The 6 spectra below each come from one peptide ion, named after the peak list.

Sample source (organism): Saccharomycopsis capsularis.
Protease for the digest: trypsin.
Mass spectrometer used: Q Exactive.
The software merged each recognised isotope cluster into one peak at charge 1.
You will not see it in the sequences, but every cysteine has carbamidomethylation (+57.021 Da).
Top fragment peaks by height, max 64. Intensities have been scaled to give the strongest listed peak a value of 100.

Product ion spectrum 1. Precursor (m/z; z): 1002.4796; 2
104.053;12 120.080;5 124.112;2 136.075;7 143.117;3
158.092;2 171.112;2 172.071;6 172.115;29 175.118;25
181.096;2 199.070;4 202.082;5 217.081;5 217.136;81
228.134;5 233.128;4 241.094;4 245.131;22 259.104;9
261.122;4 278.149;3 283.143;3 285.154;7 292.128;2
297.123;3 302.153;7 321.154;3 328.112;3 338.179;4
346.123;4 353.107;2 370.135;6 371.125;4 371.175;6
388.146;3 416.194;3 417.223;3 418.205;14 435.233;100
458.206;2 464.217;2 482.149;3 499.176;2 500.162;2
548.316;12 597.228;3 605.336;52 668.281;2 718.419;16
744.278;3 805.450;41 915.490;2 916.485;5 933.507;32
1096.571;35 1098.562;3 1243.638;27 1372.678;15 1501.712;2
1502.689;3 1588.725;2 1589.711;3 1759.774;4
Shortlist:
  MIGNSEEFYQSLGLPYR [99%]
Explained peaks: 104.05 = immonium M, 120.08 = immonium F, 136.08 = immonium Y, 143.12 = int. IG-CO, 158.09 = y1-NH3, 171.11 = int. IG, 172.07 = int. GN, 175.12 = y1, 199.07 = int. SE-H2O, 202.08 = int. NS, 217.08 = int. SE, 217.14 = a2, 233.13 = int. PY-CO, 245.13 = b2, 259.10 = int. GNS, 261.12 = int. PY, 285.15 = int. IGN, 292.13 = int. YQ, 302.15 = b3, 321.15 = y2-NH3, 328.11 = int. SEE-H2O, 338.18 = y2, 346.12 = int. SEE, 388.15 = int. GNSE, 416.19 = b4, 417.22 = y3-H2O, 418.21 = y3-NH3, 435.23 = y3, 548.32 = y4, 605.34 = y5, 718.42 = y6, 744.28 = b7-NH3, 805.45 = y7, 915.49 = y8-H2O, 916.49 = y8-NH3, 933.51 = y8, 1096.57 = y9, 1243.64 = y10, 1372.68 = y11, 1501.71 = y12

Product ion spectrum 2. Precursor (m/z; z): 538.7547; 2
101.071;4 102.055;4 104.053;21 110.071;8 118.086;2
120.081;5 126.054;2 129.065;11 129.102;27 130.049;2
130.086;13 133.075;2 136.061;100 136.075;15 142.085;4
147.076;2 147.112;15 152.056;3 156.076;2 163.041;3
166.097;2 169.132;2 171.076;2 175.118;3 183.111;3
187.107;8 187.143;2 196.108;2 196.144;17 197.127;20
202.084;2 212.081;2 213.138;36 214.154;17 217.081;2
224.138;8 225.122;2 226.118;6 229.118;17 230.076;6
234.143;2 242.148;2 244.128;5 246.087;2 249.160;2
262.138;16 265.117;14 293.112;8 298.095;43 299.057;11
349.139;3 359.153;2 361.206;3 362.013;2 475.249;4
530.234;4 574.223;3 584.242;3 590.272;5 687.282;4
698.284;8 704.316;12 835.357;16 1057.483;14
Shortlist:
  QIMNDNVDK [99%]
Explained peaks: 101.07 = a1, 104.05 = immonium M, 129.10 = y1-H2O, 130.09 = y1-NH3, 147.11 = y1, 214.15 = a2, 224.14 = b2-H2O, 225.12 = b2-NH3, 242.15 = b2, 244.13 = y2-H2O, 262.14 = y2, 361.21 = y3, 475.25 = y4, 530.23 = p-NH3(2+), 584.24 = b5-H2O, 590.27 = y5, 698.28 = b6-H2O, 704.32 = y6, 835.36 = y7

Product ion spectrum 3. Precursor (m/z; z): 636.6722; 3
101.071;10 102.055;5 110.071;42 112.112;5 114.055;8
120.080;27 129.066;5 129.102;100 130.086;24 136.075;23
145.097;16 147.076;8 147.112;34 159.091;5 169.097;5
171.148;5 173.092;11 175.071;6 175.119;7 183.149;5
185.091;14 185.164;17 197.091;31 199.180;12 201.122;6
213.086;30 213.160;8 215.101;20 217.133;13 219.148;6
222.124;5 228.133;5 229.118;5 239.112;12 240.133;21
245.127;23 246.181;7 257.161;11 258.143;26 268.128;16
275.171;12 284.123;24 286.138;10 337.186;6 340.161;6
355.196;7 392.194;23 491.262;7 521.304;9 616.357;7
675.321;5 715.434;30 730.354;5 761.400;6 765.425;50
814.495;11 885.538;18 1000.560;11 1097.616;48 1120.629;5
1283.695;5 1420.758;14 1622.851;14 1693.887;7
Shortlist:
  [Acetyl]-ATATTHYGGIKPFFVQK [99%]
Explained peaks: 101.07 = immonium Q, 110.07 = immonium H, 114.06 = b1, 120.08 = immonium F, 129.10 = y1-H2O, 130.09 = y1-NH3, 136.08 = immonium Y, 147.11 = y1, 197.09 = b2-H2O, 215.10 = b2, 228.13 = int. GGI, 257.16 = y2-H2O, 258.14 = a3, 268.13 = b3-H2O, 275.17 = y2, 286.14 = b3, 340.16 = int. TTH, 392.19 = int. PFF, 491.26 = int. PFFV, 521.30 = y4, 761.40 = y13(2+), 765.43 = y6, 1120.63 = y10, 1283.70 = y11, 1420.76 = y12, 1622.85 = y14, 1693.89 = y15

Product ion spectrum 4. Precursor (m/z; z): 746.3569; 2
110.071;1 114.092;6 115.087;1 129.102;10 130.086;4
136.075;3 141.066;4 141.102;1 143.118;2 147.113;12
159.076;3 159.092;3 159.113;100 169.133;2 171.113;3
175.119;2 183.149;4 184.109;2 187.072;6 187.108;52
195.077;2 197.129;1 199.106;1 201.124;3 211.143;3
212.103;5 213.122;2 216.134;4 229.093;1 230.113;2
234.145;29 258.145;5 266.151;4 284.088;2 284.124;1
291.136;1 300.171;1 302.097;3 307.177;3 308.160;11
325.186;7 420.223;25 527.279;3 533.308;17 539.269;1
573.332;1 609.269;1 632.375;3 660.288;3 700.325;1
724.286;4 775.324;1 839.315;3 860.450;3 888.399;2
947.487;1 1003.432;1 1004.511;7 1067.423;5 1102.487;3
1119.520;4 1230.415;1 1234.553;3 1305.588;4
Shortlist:
  SVADDGSNNVIWSK [99%]
Explained peaks: 129.10 = y1-H2O, 130.09 = y1-NH3, 143.12 = int. VA-CO, 147.11 = y1, 159.08 = int. AD-CO, 159.09 = immonium W, 159.11 = a2, 171.11 = int. VA, 187.07 = int. AD, 187.11 = b2, 216.13 = y2-H2O, 229.09 = int. NN, 234.15 = y2, 258.15 = b3, 300.17 = int. IW, 302.10 = int. ADD, 420.22 = y3, 533.31 = y4, 609.27 = y11-NH3(2+), 632.38 = y5, 860.45 = y7, 947.49 = y8, 1004.51 = y9, 1234.55 = y11, 1305.59 = y12

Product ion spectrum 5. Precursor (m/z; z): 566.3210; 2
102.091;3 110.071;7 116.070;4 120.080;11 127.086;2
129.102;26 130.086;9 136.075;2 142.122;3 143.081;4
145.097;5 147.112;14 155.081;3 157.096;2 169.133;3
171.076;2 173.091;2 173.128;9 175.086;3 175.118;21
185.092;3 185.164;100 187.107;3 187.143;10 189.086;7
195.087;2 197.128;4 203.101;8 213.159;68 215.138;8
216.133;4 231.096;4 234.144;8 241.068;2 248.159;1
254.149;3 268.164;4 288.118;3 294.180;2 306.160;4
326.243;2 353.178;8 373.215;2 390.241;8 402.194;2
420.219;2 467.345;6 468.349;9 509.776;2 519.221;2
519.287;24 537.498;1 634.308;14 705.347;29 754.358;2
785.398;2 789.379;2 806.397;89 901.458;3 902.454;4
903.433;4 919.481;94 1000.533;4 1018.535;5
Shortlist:
  IVITADESKR [99%]
Explained peaks: 145.10 = int. TA-CO, 155.08 = int. TA-H2O, 173.09 = int. TA, 175.12 = y1, 185.16 = a2, 187.14 = int. IT-CO, 197.13 = int. IT-H2O, 213.16 = b2, 215.14 = int. IT, 216.13 = int. SK, 288.12 = int. TAD, 326.24 = b3, 353.18 = y6(2+), 373.22 = y3-NH3, 390.24 = y3, 509.78 = y9(2+), 519.29 = y4, 634.31 = y5, 705.35 = y6, 789.38 = y7-NH3, 806.40 = y7, 901.46 = y8-H2O, 902.45 = y8-NH3, 919.48 = y8, 1000.53 = y9-H2O, 1018.54 = y9

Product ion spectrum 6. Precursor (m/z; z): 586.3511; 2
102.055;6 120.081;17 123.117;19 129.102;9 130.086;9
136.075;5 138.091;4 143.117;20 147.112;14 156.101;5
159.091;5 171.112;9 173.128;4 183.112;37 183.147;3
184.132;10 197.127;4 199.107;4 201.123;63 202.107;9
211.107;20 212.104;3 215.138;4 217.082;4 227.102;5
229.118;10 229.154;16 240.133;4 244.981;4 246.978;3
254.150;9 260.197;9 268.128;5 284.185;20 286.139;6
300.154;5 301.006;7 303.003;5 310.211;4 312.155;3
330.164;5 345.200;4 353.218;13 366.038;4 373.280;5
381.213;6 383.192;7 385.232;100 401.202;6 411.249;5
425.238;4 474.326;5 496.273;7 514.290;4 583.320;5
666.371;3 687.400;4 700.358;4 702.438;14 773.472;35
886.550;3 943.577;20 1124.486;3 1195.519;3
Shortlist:
  EVGLADLTLLK [99%]
Explained peaks: 102.06 = a1, 129.10 = y1-H2O, 130.09 = y1-NH3, 147.11 = y1, 201.12 = a2, 211.11 = b2-H2O, 229.12 = b2, 260.20 = y2, 268.13 = b3-H2O, 286.14 = b3, 300.15 = int. LAD, 312.16 = int. DLT-H2O, 330.16 = int. DLT, 373.28 = y3, 381.21 = b4-H2O, 401.20 = int. ADLT, 474.33 = y4, 702.44 = y6, 773.47 = y7, 886.55 = y8, 943.58 = y9